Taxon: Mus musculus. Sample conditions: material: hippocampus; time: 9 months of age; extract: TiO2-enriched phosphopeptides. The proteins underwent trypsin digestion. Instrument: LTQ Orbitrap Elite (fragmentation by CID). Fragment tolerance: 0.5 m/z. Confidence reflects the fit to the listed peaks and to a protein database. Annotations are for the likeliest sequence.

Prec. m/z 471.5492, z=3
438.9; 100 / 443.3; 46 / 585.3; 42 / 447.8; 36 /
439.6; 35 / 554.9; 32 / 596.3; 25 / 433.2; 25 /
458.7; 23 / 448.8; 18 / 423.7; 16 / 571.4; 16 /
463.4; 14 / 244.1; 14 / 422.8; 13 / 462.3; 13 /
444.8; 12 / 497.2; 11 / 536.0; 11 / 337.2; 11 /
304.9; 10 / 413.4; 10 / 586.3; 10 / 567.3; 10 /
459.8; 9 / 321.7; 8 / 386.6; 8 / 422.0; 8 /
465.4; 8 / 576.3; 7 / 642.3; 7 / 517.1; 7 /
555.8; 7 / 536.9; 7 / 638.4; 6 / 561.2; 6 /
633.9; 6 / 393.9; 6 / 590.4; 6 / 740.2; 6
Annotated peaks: y2 (244.1); y5 (497.2); y7 (740.2); y10^2 (554.9); y11^2 (638.4); b2 (304.9); b4 (517.1); b5^2 (337.2); b7^2 (458.7); b10^2 (585.3); b11^2 (633.9); b10-18^2 (576.3); b9^2 or b10-98^2 (536.0); prec-98^3 (438.9)
Candidates:
1. HS[Phospho]PDRQDGPVPK [99%]
Modifications: phosphorylation on S2; Cleavages seen: 7 of 11; From protein: G-patch domain and KOW motifs-containing protein (Gpkow, Q56A08); Protein positions: 347-358; Precursor neutral mass: 1411.626 Da; Order taken from the database: P3-D4, Q6-D7, G8-V10